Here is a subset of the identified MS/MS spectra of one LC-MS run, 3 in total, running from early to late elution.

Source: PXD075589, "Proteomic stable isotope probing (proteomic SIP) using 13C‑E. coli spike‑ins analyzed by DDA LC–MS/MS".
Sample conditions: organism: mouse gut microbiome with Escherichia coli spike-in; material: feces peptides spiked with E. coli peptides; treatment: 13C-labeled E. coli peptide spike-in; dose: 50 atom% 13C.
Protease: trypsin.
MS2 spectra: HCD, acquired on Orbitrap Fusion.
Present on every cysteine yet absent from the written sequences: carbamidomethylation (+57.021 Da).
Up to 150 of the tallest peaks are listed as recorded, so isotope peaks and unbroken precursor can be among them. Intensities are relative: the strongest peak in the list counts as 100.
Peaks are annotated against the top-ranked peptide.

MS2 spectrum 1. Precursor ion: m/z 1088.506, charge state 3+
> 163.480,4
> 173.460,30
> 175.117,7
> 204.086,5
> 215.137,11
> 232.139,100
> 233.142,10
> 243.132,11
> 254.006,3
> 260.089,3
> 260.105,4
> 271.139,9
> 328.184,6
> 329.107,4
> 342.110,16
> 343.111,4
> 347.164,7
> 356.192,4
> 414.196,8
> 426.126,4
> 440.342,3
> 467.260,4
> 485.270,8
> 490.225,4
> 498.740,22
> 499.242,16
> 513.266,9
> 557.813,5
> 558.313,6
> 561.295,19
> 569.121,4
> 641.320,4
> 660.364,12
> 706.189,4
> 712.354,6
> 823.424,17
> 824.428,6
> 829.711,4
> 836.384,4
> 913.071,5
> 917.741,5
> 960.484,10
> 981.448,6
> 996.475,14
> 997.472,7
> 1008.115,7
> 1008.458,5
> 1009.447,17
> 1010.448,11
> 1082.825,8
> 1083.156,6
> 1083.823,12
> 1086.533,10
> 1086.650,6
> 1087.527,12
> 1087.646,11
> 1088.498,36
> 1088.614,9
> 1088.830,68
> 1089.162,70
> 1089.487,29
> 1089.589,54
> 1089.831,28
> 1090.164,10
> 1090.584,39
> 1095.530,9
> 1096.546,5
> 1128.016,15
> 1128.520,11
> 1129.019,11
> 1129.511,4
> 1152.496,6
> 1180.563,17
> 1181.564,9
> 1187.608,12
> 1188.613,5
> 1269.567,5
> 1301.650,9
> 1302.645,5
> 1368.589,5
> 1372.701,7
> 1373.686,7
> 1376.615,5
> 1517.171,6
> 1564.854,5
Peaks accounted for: y1 +R = 175.117 | y2 +G = 232.139 | y3 +D = 347.164 | y5 +TL = 561.295 | y6 +V = 660.364 | y7 +Y = 823.424 | y8 +H = 960.484 | y11 +GGL = 1187.608 | y12 +N = 1301.650 | y21(2+) = 1128.016 | b2 +IE = 243.132 | b4 +NG = 414.196 | b5 +V = 513.266 | b6 +Q = 641.320 | b7 +A = 712.354 | b9 +CH = 1009.447 | b22(2+) = 1152.496 | a2 = 215.137 | a5 = 485.270 | a9 = 981.448 | precursor-17(3+) = 1082.825 | precursor(3+) = 1088.498 | internal NGV = 271.139 | internal GVQA = 356.192 | y2 13C = 233.142 | y7 13C = 824.428 | b9 13C = 1010.448 | precursor-17(3+) 13C = 1083.156 | precursor(3+) 13C = 1088.830 | precursor(3+) 13C2 = 1089.162 | y21(2+) 13C = 1128.520 | y21(2+) 13C2 = 1129.019 | y21(2+) 13C3 = 1129.511 | y11 13C = 1188.613 | y12 13C = 1302.645
Peptide: IENGVQACHPTGCGHCLANGGLHYVTLDGR, 99%

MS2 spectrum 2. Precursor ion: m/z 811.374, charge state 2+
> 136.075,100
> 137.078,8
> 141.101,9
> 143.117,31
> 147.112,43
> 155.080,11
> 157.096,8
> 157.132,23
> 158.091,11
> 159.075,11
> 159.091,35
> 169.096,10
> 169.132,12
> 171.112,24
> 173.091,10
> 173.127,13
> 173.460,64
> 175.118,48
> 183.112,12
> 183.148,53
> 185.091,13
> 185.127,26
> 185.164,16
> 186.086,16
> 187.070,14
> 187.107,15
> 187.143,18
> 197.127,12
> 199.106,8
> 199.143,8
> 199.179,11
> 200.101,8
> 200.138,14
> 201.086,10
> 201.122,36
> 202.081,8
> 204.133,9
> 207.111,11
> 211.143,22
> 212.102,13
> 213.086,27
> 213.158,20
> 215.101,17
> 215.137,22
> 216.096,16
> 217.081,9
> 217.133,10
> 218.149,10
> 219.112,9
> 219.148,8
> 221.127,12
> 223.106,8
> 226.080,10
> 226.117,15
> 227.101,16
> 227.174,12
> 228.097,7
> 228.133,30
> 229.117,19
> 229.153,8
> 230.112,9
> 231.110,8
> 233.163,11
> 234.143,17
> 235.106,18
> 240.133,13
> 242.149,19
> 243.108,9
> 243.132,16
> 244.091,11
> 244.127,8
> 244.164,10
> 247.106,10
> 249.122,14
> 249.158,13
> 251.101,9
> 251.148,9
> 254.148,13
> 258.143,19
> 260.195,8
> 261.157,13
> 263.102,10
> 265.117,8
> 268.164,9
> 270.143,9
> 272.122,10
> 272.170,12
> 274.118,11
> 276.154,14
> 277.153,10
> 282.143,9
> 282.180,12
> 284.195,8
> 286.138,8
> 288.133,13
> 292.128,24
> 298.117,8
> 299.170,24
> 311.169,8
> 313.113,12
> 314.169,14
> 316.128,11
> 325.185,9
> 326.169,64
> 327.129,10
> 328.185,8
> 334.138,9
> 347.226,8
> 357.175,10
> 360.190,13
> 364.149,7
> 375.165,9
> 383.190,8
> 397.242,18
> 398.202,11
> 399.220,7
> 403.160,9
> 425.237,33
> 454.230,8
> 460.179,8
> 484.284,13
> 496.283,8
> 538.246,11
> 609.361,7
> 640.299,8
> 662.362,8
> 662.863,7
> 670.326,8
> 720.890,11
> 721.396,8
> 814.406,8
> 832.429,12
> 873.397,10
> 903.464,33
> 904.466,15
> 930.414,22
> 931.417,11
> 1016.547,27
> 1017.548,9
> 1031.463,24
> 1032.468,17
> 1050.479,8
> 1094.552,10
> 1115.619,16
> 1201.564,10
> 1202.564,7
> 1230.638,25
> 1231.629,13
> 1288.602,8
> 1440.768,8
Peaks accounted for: y1 +K = 147.112 | y2 +E = 276.154 | y4 +FD = 538.246 | y7 +SFT = 873.397 | y8 +G = 930.414 | y9 +T = 1031.463 | y11 +GL = 1201.564 | y12 +S = 1288.602 | b2 +AD = 187.070 | b3 +F = 334.138 | y2-18 = 258.143 | b3-18 = 316.128 | b4-18 = 403.160 | b5-18 = 460.179 | a2 = 159.075 | y8 13C = 931.417 | y9 13C = 1032.468 | y11 13C = 1202.564
Peptide: ADFSGLTGSFTFDEK, 90%

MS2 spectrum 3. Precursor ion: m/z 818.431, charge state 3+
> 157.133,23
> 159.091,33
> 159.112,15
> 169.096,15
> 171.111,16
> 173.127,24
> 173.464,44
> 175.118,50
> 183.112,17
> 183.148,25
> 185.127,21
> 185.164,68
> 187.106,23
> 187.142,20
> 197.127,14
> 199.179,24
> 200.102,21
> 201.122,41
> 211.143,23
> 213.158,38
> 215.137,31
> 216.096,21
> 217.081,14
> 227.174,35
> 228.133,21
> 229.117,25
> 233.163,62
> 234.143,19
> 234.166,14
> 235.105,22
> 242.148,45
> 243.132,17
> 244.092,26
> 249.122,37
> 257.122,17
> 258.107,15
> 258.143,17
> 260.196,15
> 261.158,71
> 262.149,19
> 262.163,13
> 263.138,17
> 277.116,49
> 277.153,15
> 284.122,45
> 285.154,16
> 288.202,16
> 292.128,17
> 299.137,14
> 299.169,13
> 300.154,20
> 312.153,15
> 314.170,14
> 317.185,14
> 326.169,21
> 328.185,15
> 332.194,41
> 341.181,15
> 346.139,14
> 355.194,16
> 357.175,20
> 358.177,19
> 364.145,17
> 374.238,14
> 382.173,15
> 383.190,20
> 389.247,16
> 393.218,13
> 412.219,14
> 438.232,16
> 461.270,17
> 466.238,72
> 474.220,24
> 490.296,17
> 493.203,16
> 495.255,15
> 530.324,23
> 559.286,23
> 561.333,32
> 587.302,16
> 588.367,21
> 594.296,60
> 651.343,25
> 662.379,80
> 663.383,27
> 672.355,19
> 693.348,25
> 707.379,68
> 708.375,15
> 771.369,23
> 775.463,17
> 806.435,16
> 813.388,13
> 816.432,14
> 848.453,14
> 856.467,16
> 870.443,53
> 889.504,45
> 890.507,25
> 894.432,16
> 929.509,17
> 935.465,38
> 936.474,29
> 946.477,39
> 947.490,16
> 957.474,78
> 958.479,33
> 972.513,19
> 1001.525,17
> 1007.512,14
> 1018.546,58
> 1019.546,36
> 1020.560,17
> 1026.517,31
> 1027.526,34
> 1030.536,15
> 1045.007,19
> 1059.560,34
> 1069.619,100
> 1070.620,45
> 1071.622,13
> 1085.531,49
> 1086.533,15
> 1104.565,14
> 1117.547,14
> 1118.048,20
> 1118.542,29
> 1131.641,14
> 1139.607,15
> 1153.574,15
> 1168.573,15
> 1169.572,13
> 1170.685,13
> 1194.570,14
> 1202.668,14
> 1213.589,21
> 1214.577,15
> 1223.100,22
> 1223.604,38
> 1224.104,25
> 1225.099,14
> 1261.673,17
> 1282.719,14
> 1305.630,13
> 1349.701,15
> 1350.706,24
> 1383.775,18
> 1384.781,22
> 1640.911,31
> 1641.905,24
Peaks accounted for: y1 +R = 175.118 | y2 +L = 288.202 | y3 +T = 389.247 | y4 +T = 490.296 | y5 +A = 561.333 | y6 +T = 662.379 | y7 +L = 775.463 | y8 +N = 889.504 | y9 +E = 1018.546 | y10 +I = 1131.641 | y11 +A = 1202.668 | b2 +LY = 277.153 | y9-17 = 1001.525 | y6 13C = 663.383 | y8 13C = 890.507 | y9 13C = 1019.546
Peptide: LYAYGVENPIMAIENLTATTLR, 90%
Likely co-fragmented peptide: IQFTPDLLPADVIGTMIYSVQK/3 at m/z 817.11, with b2 = 242.148 | y3 = 374.238 | y4 = 461.270 | y9 = 1026.517 | y10 = 1139.607